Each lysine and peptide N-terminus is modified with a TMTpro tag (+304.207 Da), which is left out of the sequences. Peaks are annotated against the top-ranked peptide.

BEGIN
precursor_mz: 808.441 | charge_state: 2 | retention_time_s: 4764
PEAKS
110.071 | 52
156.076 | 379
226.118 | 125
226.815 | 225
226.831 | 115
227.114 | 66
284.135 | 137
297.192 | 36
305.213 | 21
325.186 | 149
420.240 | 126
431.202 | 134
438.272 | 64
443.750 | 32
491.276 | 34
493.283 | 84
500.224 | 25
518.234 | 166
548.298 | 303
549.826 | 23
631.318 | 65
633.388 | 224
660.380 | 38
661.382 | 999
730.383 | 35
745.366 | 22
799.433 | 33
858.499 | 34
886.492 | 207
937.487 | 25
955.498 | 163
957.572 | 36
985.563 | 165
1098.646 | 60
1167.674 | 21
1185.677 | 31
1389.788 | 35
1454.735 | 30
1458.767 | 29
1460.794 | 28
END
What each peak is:
ion	m/z
y1 +H	156.076
y2 +A	227.114
y3 +G	284.135
y4 +F	431.202
y5 +S	518.234
y6 +L	631.318
y7 +V	730.383
y9 +PQ	955.498
b1 +D	420.240
b2 +A	491.276
b3 +G	548.298
b4 +I	661.382
b6 +PQ	886.492
b7 +V	985.563
b8 +L	1098.646
b9 +S	1185.677
b12 +FGA	1460.794
y5-H2O	500.224
y9-H2O	937.487
b9-H2O	1167.674
a4	633.388
a6	858.499
a7	957.572
parent-H2O^2+	799.433
int(PQ)	226.118
int(PQV)	325.186
int(IPQV)	438.272
H immonium	110.071
tag ion	305.213
Peptide call: DAGIPQVLSFGAH
Confidence: 0.99
Molecular formula: C67[13C]7H115N17[15N]2O21
Protein match: Outer membrane protein beta-barrel domain-containing protein (Bd3340, Q6MI35)
Species: Bdellovibrio bacteriovorus
Specificity: one end was not made by the enzyme

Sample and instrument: Proteolytic enzyme: trypsin. The experiment used Orbitrap Fusion Lumos as its mass spectrometer.